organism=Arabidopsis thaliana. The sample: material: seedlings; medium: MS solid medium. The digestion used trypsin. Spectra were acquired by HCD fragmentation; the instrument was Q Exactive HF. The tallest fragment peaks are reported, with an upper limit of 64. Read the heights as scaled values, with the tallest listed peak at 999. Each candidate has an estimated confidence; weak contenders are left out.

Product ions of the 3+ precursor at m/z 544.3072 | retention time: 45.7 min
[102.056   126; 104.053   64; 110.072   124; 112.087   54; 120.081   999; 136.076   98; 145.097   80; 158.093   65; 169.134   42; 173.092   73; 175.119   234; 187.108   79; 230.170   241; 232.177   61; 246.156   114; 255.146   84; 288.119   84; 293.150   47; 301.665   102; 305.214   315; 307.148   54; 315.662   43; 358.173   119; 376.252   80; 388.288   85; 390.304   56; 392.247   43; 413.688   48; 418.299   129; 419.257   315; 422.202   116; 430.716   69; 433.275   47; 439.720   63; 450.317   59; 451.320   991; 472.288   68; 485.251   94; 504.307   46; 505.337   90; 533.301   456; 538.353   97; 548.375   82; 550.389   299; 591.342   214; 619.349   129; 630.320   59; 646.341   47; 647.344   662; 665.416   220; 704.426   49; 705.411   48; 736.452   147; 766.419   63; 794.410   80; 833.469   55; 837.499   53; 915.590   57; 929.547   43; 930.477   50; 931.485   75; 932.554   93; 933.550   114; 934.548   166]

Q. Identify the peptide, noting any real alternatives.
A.
1. (tmtpro)-NNNFTADVK(tmtpro) - 0.99

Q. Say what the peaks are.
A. 120.081 -> imm F, 145.097 -> TA-CO internal, 173.092 -> TA internal, 288.119 -> TAD internal, 305.214 -> tag ion, 419.257 -> b1, 451.320 -> y1, 533.301 -> b2, 550.389 -> y2, 619.349 -> a3, 630.320 -> b3-NH3, 647.344 -> b3, 665.416 -> y3, 736.452 -> y4, 766.419 -> a4, 794.410 -> b4, 837.499 -> y5

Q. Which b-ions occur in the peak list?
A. b1, b2, b3 and b4.